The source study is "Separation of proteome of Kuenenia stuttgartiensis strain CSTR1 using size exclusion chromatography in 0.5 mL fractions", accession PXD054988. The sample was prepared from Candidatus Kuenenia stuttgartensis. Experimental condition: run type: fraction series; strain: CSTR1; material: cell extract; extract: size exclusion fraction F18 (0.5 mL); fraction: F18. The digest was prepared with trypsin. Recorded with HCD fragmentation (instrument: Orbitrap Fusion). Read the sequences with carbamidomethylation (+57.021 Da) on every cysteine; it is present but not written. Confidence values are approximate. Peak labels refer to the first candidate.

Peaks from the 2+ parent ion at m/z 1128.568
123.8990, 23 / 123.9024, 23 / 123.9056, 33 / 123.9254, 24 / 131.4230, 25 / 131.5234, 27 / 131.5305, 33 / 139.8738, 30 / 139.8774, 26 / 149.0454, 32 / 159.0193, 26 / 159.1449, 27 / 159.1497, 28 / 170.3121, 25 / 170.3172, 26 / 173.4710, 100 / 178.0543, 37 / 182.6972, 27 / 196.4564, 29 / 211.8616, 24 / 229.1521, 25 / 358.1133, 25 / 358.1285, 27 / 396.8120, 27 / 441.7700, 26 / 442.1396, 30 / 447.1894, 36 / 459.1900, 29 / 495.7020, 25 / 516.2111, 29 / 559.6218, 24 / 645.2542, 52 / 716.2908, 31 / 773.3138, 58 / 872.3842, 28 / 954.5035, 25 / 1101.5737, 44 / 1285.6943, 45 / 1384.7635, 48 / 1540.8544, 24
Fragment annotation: 773.3138 [b(8)] | 645.2542 [b(6)] | 1384.7635 [y(12)] | 1285.6943 [y(11)] | 1101.5737 [y(9)] | 447.1894 [int PYGE] | 716.2908 [b(7)] | 516.2111 [b(5)] | 459.1900 [b(4)] | 872.3842 [b(9)] | 954.5035 [y(8)] | 1540.8544 [y(14)]
Candidate peptides: {"(-17.03)-QSPYGEAGVVAIFSEHILNNK": "probable"}
Molecular formula: C102H154N26O32 | Share of listed intensity explained: 35% | Backbone bonds with an ion: 9 of 20 | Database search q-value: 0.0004